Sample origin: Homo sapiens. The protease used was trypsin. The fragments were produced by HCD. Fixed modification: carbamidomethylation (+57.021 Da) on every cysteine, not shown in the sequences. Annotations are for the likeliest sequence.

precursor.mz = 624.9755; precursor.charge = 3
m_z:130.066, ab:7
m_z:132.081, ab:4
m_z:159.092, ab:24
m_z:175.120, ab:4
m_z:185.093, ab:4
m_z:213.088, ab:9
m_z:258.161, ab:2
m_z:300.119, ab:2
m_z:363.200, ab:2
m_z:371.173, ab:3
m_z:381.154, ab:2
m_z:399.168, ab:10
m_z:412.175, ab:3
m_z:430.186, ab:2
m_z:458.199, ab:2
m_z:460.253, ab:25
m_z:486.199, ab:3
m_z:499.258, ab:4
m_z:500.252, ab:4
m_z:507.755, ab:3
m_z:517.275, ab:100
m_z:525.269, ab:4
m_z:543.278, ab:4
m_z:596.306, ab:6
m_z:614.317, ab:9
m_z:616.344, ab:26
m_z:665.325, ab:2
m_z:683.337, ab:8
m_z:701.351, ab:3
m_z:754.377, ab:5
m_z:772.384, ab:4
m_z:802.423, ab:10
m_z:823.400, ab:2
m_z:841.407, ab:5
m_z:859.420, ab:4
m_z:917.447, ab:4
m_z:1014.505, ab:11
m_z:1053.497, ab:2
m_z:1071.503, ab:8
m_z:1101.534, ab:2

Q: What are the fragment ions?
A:
mz,ion
175.12,y1
363.20,y3
460.25,y4
517.28,y5
616.34,y6
802.42,y7
917.45,y8
1014.51,y9
507.76,y9^2+
1101.53,y10
185.09,b2
543.28,b6
614.32,b7
701.35,b8
772.38,b9
859.42,b10
1071.50,b12
500.25,y5-NH3
525.27,b6-H2O
596.31,b7-H2O
683.34,b8-H2O
754.38,b9-H2O
841.41,b10-H2O
1053.50,b12-H2O
213.09,internal PD
300.12,internal SPD
399.17,internal PDW
486.20,internal SPDW
159.09,imm W

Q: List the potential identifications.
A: PSSGTLASASPDWVGPSTR
Assignment confidence: very strong